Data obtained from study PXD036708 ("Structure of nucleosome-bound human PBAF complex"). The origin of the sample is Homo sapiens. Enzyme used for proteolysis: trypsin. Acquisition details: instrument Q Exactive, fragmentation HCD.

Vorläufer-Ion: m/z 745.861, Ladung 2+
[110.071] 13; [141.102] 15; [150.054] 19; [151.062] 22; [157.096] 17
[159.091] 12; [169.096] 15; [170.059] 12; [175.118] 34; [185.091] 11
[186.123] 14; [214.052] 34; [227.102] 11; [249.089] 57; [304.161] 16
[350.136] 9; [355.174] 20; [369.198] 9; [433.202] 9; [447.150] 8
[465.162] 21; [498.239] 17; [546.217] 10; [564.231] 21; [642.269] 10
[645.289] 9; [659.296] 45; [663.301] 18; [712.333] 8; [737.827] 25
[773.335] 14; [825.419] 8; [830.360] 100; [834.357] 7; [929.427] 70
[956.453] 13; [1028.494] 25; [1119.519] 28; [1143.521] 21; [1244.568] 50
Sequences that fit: {"WK(cam)YMIVDEGHR": 0.55, "(cam)-WKYMIVDEGHR": 0.20}
The fragments leave the site open.
Explained peaks (best match): 110.071 = Imm-H, 159.091 = Imm-W, 175.118 = y1, 355.174 = b2-NH3, 369.198 = y3, 498.239 = y4, 712.333 = y6, 825.419 = y7, 956.453 = y8, 1119.519 = y9